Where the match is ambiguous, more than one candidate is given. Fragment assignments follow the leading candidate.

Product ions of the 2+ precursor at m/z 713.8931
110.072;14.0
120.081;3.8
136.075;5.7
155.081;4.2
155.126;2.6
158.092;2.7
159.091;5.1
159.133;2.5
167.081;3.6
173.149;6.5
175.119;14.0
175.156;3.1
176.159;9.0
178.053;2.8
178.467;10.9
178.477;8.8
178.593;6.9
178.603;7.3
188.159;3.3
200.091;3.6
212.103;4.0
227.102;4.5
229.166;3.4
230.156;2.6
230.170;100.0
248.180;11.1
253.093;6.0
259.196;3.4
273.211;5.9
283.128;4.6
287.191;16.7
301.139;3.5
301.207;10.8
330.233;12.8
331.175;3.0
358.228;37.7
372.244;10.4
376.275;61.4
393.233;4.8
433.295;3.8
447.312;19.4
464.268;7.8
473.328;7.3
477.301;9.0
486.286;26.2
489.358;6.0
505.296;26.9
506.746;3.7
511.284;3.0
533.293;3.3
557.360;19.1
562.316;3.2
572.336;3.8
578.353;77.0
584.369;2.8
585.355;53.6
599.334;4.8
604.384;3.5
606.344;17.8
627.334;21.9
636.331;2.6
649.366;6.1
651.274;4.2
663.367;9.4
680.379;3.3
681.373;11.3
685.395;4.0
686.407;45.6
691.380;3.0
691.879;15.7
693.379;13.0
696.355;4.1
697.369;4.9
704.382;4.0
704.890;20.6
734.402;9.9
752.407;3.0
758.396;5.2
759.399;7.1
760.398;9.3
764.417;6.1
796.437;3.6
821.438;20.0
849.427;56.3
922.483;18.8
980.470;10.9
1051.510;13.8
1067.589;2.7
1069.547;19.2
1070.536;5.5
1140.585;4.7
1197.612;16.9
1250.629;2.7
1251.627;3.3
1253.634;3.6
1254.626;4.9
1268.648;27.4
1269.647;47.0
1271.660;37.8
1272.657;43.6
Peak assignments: y1 at 376.275, y2 at 447.312, y3 at 578.353, y4 at 693.379, y5 at 764.417, y6 at 821.438, y7 at 922.483, y8 at 1069.547, y9 at 1140.585, b1 at 287.191, b2 at 358.228, b3 at 505.296, b4 at 606.344, b5 at 663.367, b6 at 734.402, b7 at 849.427, b8 at 980.470, b9 at 1051.510, a1 at 259.196, a2 at 330.233, a3 at 477.301, prec-H2O++ at 704.890, imm(F) at 120.081, cleaved tag at 230.170
First choice: (tmt)-GAFTGADMAK(tmt), probability 99%
Elemental formula: C57[13C]8H105N13[15N]2O18S
Error: +1.7 ppm
Source protein: Sigma-54-dependent Fis family transcriptional regulator (DQK91_19385, A0A6P1ZC68)
Location: 216-225
Stretches of unproven order: none

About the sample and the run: The sample material stems from Oceanidesulfovibrio marinus. Sample details: run type: fraction series; strain: CS1; material: cells. Digestion protease: trypsin. The instrument in this experiment was Q Exactive Plus; ions were fragmented by HCD.